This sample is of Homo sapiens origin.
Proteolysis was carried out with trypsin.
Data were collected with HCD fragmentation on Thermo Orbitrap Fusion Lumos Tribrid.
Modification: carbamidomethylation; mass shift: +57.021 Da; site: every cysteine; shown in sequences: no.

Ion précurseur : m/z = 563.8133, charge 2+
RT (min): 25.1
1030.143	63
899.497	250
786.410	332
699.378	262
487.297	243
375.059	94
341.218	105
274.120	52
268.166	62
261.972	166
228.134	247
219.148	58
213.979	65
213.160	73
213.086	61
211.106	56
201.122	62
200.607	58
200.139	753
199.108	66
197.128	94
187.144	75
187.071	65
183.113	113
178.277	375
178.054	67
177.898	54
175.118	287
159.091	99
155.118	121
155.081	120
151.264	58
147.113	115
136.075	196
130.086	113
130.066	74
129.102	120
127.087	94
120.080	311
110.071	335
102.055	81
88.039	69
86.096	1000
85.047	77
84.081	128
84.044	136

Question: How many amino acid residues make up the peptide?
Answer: The peptide has 10 residues.

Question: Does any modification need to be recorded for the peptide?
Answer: The answer is no.

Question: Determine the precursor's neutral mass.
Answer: Mass (neutral) 1125.612 Da, computed as (m/z − 1.00728) × 2.

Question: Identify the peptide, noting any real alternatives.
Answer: NLLSPDNVVR
Conf.: high
Other possibilities: none

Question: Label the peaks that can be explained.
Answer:
immonium L/I: 86.10
immonium D: 88.04
y1: 175.12
internal LS-H2O: 183.11
a2: 200.14
internal LS: 201.12
b2-NH3: 211.11
internal PD: 213.09
b2: 228.13
b3: 341.22
y4: 487.30
y6: 699.38
y7: 786.41
y8: 899.50

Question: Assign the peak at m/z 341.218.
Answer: m/z 341.218 corresponds to b3, i.e. the first 3 residues (NLL), charge 1+.